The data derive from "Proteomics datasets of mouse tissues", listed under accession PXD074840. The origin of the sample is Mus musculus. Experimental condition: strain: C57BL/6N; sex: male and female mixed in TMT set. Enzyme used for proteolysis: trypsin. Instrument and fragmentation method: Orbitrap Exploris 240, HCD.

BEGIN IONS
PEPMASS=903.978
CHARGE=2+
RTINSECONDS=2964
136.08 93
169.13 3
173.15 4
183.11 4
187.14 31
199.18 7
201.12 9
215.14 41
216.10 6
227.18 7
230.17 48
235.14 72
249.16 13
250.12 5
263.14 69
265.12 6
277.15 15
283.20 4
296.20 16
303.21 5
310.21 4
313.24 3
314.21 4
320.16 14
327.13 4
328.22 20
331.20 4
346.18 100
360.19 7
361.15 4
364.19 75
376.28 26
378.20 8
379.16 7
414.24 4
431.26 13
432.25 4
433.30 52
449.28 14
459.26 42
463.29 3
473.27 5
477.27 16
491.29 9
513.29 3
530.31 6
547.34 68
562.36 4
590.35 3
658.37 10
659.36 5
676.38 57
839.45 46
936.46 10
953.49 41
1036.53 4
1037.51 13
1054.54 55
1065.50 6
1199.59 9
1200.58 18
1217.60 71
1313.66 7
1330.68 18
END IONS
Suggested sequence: YVTLIYTNYENGK(+229.16)
ID confidence: 0.99
Formula: C81[13C]4H128N17[15N]O25; Monoisotopic mass: 1805.9403 Da; Explained intensity: 94%; Bond coverage: 11 of 12; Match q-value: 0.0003; Species: Mus musculus; Measured neutral mass: 1805.941 Da; Residues whose order the peaks leave open: Y1-V2
Peak labels: 376.28 = y1, 433.30 = y2, 547.34 = y3, 676.38 = y4, 839.45 = y5, 953.49 = y6, 1054.54 = y7, 1217.60 = y8, 1330.68 = y9, 263.14 = b2, 364.19 = b3, 477.27 = b4, 590.35 = b5, 530.31 = y3-NH3, 658.37 = y4-H2O, 659.36 = y4-NH3, 936.46 = y6-NH3, 1036.53 = y7-H2O, 1037.51 = y7-NH3, 1199.59 = y8-H2O, 1200.58 = y8-NH3, 1313.66 = y9-NH3, 346.18 = b3-H2O, 459.26 = b4-H2O, 235.14 = a2, 449.28 = a4, 562.36 = a5, 183.11 = internal-VT-H2O, 187.14 = internal-TL-CO, 199.18 = internal-LI-CO, 201.12 = internal-VT, 215.14 = internal-TL, 216.10 = internal-TN, 227.18 = internal-LI, 249.16 = internal-IY-CO, 265.12 = internal-YT, 277.15 = internal-IY, 296.20 = internal-VTL-H2O, 310.21 = internal-TLI-H2O, 314.21 = internal-VTL, 328.22 = internal-TLI, 360.19 = internal-IYT-H2O, 361.15 = internal-YTN-H2O, 378.20 = internal-IYT, 379.16 = internal-YTN, 491.29 = internal-TLIY, 136.08 = imm. Y, 230.17 = intact tag